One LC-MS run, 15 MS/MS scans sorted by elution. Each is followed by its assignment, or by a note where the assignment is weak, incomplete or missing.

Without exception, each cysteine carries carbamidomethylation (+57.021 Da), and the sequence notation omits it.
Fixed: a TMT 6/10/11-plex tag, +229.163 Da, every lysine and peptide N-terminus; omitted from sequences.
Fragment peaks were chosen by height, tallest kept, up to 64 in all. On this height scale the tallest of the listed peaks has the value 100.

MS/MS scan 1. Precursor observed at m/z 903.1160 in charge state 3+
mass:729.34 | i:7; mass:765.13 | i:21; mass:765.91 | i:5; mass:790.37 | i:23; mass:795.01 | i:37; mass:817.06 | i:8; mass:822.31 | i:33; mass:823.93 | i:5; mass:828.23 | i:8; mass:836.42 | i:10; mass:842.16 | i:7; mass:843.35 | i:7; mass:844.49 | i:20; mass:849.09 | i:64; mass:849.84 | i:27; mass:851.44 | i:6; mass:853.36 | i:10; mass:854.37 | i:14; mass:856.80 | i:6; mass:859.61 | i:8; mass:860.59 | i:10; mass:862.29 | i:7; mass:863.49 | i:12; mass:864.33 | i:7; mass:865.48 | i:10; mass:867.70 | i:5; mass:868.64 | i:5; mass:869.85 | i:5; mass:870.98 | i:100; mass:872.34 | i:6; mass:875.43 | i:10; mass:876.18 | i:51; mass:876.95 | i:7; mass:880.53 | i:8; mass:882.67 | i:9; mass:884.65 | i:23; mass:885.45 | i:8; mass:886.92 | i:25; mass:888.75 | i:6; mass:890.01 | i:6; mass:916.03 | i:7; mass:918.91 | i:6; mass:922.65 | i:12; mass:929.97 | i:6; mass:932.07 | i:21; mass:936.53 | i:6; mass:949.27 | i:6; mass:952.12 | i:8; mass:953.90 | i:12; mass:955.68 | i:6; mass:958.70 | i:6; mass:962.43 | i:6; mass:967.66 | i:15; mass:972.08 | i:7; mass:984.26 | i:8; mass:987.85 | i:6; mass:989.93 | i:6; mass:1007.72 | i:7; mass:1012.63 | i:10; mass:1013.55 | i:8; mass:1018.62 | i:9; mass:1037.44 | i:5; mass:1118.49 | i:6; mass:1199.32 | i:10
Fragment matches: none
Call: no confident match
Neutral mass: 2706.326 Da

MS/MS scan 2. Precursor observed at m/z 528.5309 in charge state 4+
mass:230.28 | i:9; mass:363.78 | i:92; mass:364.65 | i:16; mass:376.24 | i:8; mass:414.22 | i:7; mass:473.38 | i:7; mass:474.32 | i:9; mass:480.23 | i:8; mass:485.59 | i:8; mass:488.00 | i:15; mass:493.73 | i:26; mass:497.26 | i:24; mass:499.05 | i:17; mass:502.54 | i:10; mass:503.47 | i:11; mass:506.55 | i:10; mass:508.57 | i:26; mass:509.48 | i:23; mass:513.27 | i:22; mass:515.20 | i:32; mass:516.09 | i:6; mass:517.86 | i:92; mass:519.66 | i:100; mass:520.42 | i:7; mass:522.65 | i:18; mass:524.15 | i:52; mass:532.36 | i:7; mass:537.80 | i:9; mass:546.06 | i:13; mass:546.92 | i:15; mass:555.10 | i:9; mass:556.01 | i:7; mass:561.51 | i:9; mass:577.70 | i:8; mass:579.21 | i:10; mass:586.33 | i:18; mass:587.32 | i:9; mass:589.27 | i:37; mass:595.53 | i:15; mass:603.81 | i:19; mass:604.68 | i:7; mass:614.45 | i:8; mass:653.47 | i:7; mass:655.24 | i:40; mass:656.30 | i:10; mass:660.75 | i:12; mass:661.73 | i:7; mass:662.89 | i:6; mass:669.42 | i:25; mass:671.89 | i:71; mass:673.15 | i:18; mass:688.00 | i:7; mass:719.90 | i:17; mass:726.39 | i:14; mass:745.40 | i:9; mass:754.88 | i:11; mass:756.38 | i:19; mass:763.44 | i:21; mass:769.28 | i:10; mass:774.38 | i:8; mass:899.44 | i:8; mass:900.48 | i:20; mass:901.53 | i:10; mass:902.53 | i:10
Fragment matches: none
Call: unassigned
Neutral mass: 2110.094 Da

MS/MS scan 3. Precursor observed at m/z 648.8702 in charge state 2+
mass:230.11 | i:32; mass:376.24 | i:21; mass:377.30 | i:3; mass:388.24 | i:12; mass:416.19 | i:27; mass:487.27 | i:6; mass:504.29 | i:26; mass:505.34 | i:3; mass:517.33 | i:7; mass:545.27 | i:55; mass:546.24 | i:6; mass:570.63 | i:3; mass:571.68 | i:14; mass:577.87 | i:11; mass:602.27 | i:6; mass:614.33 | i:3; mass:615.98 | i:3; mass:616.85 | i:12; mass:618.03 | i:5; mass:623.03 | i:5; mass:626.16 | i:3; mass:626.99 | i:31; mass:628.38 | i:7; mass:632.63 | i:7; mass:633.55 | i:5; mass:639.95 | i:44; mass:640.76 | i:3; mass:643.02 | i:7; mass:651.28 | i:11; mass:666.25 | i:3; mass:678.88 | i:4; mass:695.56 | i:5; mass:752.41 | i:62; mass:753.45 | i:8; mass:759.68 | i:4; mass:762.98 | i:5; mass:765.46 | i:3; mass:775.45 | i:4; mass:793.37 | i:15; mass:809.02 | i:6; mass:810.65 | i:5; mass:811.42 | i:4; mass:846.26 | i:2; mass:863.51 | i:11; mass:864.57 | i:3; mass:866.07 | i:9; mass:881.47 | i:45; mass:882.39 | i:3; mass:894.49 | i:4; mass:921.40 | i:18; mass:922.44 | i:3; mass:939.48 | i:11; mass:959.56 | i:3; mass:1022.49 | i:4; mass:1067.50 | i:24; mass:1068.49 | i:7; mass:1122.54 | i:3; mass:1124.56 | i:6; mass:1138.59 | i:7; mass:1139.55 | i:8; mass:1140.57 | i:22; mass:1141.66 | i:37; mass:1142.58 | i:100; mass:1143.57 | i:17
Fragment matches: a2 (388.24) | b2 (416.19) | a3 (517.33) | b3 (545.27) | b3 13C (546.24) | b4 (602.27) | precursor-H2O^2 (639.95) | y3 (695.56) | y4 (752.41) | y4 13C (753.45) | y5-H2O (863.51) | y5 (881.47) | y5 13C (882.39) | y6-NH3 (921.40) | y6-NH3 13C (922.44) | b5 (959.56) | b6 (1122.54)
Call: EGEGKYR
Posterior probability: 55%
Could also be: none of these, probability 45%
Neutral mass: 1295.726 Da

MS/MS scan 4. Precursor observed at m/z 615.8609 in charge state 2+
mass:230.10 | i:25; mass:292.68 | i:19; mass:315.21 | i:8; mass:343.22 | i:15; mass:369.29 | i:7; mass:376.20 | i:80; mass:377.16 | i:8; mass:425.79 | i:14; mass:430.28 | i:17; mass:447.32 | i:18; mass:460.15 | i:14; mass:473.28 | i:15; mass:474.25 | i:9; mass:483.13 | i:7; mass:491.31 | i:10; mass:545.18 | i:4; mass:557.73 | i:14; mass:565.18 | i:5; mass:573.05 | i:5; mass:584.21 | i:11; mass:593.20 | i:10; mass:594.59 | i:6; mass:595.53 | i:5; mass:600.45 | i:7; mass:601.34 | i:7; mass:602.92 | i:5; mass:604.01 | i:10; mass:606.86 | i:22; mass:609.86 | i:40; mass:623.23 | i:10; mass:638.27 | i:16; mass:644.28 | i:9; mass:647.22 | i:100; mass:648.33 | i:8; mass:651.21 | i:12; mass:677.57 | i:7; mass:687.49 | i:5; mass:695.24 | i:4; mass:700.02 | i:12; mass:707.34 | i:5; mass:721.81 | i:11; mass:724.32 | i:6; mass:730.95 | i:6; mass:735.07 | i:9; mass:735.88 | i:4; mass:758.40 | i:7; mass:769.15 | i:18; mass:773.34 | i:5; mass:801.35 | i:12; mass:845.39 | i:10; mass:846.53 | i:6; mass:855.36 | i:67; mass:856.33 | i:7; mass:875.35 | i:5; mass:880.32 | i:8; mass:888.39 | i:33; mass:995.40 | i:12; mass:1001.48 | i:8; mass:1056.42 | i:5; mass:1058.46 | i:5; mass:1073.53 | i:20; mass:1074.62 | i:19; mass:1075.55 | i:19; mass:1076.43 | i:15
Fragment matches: none
Call: unknown
Neutral mass: 1229.707 Da

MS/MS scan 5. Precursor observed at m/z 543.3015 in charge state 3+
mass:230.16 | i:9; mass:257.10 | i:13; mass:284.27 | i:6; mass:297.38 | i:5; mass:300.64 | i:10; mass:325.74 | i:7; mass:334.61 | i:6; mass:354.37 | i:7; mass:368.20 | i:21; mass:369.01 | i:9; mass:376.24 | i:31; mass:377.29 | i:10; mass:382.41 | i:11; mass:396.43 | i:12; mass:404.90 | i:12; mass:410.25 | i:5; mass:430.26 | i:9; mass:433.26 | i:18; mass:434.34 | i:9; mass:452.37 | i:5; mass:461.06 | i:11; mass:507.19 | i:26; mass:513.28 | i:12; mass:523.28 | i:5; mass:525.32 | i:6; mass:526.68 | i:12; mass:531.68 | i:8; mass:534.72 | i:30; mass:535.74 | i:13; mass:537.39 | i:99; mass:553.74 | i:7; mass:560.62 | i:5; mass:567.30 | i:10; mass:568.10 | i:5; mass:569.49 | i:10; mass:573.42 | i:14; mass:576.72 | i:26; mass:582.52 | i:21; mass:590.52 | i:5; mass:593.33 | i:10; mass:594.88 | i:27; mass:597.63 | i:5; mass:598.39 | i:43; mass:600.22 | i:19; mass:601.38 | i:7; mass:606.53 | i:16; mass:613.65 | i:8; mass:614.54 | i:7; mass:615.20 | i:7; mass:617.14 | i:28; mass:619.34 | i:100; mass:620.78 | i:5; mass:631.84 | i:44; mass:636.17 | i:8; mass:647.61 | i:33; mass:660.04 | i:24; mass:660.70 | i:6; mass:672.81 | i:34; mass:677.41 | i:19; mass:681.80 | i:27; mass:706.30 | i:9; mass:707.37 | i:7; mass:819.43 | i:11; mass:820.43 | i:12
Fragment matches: none
Call: unidentified
Neutral mass: 1626.883 Da

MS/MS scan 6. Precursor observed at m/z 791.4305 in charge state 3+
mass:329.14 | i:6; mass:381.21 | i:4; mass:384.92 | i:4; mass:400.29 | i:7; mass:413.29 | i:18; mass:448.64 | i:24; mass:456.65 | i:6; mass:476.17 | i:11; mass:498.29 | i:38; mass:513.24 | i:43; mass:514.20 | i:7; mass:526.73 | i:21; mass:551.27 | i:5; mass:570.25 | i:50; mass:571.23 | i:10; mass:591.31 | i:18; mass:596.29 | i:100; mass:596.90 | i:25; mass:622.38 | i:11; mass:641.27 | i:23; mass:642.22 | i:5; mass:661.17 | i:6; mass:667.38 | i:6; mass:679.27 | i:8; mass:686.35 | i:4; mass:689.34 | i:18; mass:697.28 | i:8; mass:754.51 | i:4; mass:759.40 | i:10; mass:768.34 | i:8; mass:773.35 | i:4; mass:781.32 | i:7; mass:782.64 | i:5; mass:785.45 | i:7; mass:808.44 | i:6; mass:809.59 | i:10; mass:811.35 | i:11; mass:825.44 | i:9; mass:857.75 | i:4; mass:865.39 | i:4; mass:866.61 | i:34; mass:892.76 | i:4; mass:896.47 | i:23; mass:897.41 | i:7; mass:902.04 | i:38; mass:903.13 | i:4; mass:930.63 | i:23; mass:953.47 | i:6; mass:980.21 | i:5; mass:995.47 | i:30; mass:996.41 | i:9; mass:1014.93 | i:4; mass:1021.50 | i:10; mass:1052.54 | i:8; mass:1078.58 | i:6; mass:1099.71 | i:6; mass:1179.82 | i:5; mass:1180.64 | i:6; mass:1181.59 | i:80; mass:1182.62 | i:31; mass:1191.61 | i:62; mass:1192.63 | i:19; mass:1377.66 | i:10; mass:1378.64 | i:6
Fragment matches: y3 (413.29) | b5^2 (448.64) | y9^2 or b6^2 (498.29) | y11^2 (591.31) | b8^2 (596.29) | y12^2 (641.27) | y13^2 or b10^2 (689.34) | b12^2 (782.64) | y7 (809.59) | y8 (866.61) | b5 (896.47) | b5 13C (897.41) | y9 (995.47) | y9 13C (996.41) | b18^2 (1099.71) | y11 (1181.59) | y11 13C (1182.62) | b8 (1191.61) | b8 13C (1192.63) | y13 (1377.66) | y13 13C (1378.64)
Call: HRLFLVPVGEEGNANPTHR
Posterior probability: 85%
Could also be: none of these, probability 15%
Bonds covered: 9 of 18; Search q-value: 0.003; Neutral mass: 2371.270 Da

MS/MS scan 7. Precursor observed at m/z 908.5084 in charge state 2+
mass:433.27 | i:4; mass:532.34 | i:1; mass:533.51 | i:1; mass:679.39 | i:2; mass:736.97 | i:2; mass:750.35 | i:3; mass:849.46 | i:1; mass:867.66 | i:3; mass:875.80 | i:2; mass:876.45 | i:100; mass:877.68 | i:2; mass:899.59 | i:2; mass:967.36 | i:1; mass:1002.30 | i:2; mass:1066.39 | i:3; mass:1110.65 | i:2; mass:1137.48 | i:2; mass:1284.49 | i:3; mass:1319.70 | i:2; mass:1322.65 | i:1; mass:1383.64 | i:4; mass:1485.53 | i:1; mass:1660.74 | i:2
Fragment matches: none
Call: unassigned
Neutral mass: 1815.002 Da

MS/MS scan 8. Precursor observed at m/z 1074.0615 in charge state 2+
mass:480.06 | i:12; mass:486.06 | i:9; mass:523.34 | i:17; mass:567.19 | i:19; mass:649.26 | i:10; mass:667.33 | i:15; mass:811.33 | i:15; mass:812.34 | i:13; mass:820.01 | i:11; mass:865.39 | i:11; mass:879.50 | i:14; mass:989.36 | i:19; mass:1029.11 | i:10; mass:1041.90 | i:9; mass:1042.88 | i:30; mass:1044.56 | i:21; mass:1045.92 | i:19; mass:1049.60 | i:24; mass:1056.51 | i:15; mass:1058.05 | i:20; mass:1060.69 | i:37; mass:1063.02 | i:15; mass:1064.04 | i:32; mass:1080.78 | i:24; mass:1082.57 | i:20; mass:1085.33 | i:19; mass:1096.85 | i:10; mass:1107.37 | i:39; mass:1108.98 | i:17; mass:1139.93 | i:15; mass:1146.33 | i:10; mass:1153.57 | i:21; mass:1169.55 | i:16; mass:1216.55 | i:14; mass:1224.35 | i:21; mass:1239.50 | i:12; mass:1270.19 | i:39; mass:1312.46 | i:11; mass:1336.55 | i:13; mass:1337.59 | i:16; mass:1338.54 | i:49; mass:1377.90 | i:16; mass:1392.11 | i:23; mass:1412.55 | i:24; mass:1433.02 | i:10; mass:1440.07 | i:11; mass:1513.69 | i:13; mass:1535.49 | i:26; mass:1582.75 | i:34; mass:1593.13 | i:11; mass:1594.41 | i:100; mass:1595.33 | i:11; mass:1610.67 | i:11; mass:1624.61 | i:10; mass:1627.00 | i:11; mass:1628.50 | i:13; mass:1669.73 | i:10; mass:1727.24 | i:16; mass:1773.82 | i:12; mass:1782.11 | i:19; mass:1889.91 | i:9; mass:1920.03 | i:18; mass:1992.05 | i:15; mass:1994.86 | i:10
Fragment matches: b2 (480.06) | y2 (523.34) | b3 (567.19) | b5 (811.33) | b8 (1169.55) | y9 (1239.50) | y10 (1336.55) | b11 (1412.55) | b13 (1624.61)
Call: YSSPFPCTGGEVIFK
Posterior probability: 90%
Bonds covered: 7 of 14; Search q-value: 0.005; Neutral mass: 2146.108 Da

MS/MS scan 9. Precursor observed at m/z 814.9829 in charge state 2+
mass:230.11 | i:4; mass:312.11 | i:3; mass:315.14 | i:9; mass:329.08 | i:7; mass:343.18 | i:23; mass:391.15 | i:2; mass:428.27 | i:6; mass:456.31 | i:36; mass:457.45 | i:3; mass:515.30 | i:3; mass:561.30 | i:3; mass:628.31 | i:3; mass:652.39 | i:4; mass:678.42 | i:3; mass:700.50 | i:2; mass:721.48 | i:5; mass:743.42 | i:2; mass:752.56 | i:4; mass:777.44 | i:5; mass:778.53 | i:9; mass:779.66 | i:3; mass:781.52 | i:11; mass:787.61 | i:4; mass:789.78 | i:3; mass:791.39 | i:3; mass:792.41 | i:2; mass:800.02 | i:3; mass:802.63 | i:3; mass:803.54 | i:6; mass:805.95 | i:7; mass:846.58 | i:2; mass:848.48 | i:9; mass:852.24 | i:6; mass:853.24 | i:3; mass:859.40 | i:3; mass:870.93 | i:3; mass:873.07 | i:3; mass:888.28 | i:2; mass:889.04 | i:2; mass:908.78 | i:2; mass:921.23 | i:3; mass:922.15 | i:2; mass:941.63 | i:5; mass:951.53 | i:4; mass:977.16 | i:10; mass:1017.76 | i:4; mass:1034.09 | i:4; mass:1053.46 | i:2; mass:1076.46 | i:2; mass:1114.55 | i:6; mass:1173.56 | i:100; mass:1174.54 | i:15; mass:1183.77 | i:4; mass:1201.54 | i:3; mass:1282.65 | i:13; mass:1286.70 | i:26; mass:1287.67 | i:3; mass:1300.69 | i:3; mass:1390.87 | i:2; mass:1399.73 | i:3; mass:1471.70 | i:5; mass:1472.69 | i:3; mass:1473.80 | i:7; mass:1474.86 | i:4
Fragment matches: none
Call: unidentified
Neutral mass: 1627.951 Da

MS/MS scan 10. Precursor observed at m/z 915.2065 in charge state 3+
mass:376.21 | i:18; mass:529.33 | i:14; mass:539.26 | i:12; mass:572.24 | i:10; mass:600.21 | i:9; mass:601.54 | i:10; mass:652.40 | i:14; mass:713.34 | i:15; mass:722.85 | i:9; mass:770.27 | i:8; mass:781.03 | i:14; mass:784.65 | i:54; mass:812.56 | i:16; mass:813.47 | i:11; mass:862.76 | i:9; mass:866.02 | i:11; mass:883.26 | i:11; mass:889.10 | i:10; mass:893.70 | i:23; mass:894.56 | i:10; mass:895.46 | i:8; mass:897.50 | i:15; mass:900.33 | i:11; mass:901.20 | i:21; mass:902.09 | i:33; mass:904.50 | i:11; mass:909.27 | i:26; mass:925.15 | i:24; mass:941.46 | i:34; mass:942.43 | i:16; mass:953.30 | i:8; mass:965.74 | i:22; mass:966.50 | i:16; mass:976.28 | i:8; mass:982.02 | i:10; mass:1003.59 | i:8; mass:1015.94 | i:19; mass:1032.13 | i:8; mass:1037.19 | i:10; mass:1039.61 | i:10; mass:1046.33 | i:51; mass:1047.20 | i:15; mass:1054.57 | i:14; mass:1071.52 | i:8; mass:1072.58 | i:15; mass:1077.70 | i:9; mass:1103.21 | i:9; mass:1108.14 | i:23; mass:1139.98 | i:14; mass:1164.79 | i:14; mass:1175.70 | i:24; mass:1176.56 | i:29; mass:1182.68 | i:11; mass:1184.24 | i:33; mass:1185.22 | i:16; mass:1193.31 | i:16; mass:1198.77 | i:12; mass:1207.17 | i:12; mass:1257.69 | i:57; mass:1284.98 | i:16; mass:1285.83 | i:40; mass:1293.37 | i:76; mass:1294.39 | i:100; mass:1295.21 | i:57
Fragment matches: none
Call: not identified
Neutral mass: 2742.598 Da

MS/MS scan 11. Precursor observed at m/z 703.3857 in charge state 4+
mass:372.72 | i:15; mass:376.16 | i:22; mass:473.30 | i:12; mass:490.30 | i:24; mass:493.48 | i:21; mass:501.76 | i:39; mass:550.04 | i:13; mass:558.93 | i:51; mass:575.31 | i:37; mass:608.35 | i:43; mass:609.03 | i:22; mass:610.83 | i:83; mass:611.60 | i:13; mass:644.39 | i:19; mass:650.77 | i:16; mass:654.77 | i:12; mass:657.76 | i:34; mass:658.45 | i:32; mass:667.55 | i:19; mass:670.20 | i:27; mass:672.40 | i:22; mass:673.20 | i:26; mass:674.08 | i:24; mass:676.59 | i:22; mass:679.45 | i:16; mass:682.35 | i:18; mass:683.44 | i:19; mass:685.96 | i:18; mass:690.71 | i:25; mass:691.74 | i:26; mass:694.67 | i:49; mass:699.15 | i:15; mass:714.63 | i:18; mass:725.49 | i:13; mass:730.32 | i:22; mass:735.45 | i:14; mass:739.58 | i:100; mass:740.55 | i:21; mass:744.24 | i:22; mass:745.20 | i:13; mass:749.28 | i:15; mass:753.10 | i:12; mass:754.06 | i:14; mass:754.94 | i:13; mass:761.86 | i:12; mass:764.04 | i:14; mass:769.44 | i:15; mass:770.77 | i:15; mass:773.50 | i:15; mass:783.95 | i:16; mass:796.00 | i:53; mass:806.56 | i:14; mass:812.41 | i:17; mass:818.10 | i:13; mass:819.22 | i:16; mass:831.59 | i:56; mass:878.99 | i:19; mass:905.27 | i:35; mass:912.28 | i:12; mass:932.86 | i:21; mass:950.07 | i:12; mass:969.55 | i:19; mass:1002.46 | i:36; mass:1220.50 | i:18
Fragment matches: none
Call: no confident match
Neutral mass: 2809.514 Da

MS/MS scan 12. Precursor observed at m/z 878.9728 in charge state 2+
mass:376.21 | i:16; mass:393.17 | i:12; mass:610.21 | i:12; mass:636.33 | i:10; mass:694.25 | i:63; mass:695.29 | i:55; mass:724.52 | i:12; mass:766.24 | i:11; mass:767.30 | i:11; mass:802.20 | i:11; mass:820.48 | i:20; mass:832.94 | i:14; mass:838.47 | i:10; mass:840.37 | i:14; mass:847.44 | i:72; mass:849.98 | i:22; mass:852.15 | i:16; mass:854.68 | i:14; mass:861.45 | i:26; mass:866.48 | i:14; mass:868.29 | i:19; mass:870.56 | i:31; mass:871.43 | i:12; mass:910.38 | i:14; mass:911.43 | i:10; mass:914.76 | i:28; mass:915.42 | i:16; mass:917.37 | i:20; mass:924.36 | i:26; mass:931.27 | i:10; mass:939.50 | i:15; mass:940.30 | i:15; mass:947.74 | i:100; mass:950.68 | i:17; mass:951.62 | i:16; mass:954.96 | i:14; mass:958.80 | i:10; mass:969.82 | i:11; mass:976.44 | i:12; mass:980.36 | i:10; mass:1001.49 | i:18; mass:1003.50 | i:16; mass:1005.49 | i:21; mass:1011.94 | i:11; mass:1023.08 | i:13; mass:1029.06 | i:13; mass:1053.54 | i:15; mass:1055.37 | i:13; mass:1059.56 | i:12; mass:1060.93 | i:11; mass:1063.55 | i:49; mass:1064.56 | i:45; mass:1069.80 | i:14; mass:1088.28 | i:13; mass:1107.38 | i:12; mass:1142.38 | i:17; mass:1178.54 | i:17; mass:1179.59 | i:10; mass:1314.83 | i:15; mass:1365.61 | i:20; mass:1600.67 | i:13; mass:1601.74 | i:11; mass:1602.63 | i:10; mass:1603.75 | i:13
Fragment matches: y1 (376.21) | b1 (393.17) | b3 (694.25) | a5 (910.38) | y7 (1063.55) | y8 (1178.54) | y8 13C (1179.59)
Call: YWDLMNLSEK
Posterior probability: 40%
Could also be: none of these, probability 60%
Neutral mass: 1755.931 Da

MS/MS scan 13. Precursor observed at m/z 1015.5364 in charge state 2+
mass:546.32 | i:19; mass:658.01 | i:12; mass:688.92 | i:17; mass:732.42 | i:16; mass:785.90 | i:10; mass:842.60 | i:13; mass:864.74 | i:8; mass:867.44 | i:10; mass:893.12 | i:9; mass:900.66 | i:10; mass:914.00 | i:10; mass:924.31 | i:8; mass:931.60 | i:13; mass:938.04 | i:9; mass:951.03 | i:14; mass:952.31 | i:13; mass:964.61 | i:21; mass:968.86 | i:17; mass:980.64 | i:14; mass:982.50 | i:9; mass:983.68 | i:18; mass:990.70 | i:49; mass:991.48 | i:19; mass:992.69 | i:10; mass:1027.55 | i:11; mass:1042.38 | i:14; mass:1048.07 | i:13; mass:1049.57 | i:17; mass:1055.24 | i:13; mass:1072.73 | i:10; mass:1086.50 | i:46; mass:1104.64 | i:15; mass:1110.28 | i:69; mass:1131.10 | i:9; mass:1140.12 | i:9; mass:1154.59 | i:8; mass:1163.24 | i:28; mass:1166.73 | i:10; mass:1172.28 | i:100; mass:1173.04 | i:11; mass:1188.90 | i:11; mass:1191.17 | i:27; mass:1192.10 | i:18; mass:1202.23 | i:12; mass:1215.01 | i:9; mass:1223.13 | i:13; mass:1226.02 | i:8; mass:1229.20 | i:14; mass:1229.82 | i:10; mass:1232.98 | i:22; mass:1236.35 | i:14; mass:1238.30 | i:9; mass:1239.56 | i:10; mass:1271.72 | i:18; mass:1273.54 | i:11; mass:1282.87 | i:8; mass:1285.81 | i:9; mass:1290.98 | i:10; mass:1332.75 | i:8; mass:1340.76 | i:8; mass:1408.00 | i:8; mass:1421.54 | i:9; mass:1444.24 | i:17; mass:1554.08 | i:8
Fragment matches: none
Call: no reliable match
Neutral mass: 2029.058 Da

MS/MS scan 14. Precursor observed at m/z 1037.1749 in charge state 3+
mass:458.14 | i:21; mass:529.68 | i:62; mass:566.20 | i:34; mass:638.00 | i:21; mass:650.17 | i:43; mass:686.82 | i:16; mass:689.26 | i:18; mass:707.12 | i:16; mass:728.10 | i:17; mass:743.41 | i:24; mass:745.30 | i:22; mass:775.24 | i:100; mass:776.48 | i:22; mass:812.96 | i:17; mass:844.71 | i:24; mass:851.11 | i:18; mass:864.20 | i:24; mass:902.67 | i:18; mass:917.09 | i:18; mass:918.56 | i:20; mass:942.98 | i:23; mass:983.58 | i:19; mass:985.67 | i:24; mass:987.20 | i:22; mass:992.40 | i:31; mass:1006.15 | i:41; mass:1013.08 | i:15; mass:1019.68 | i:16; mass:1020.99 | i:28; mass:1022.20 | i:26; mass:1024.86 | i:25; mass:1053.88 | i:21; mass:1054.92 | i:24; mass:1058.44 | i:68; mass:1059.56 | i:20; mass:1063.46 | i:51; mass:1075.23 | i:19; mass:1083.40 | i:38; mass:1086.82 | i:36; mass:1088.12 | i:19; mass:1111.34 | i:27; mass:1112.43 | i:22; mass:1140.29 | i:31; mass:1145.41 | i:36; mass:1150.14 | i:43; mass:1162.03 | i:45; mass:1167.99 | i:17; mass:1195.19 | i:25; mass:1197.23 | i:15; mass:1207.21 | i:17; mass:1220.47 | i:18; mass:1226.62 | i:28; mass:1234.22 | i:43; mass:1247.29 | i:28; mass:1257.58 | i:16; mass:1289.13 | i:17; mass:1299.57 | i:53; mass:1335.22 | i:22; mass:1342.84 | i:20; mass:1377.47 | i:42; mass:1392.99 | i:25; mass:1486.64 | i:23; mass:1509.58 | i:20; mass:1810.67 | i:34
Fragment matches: none
Call: no peptide assigned
Neutral mass: 3108.503 Da

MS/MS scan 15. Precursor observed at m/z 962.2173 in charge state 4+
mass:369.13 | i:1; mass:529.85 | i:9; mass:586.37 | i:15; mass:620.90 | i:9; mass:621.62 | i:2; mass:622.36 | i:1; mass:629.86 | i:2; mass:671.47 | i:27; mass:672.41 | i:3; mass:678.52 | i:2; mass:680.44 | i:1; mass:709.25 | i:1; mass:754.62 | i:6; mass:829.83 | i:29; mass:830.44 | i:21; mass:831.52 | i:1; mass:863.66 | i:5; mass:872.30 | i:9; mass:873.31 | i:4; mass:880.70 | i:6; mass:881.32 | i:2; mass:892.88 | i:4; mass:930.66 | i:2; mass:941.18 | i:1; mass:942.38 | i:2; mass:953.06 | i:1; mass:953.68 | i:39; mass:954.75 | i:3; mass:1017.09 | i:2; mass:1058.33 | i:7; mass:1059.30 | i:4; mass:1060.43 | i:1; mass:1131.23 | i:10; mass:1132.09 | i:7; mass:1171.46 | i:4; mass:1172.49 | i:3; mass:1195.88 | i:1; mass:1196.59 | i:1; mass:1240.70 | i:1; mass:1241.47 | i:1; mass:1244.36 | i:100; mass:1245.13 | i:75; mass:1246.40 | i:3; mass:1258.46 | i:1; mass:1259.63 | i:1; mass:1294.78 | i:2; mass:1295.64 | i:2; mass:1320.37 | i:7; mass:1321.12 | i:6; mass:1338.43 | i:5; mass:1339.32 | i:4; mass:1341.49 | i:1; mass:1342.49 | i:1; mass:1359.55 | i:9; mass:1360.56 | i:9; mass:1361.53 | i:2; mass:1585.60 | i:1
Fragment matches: b6^2 (529.85) | b7^2 (586.37) | b8-H2O^2 (620.90) | y18^3 (678.52) | b4 (709.25) | y20^3 (754.62) | y22^3 (829.83) | y23^3 (863.66) | b5 (872.30) | b5 13C (873.31) | y18^2 (1017.09) | b6 (1058.33) | b6 13C (1059.30) | y20^2 (1131.23) | b7 (1171.46) | b7 13C (1172.49) | y22^2 (1244.36) | b8 (1258.46) | y23^2 (1294.78) | b9 (1359.55) | b9 13C (1360.56)
Call: NDYSYWLSTPEPMPMSM[+15.9949]APITGENIRPFISR
Posterior probability: 40%
Could also be: NDYSYWLSTPEPMPM[+15.9949]SMAPITGENIRPFISR, probability 40%; NDYSYWLSTPEPM[+15.9949]PMSMAPITGENIRPFISR, probability 10%
Neutral mass: 3844.840 Da

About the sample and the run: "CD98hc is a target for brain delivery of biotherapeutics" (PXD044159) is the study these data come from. The biological material was derived from Homo sapiens. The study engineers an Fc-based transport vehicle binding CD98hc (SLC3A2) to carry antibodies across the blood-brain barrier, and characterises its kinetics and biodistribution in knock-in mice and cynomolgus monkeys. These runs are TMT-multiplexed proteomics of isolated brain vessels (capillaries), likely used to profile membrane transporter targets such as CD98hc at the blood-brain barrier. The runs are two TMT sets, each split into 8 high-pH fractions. The proteins had been digested by trypsin. Data were collected with CID fragmentation on Orbitrap Fusion. Low-resolution MS/MS; allow 0.5 m/z on fragment masses.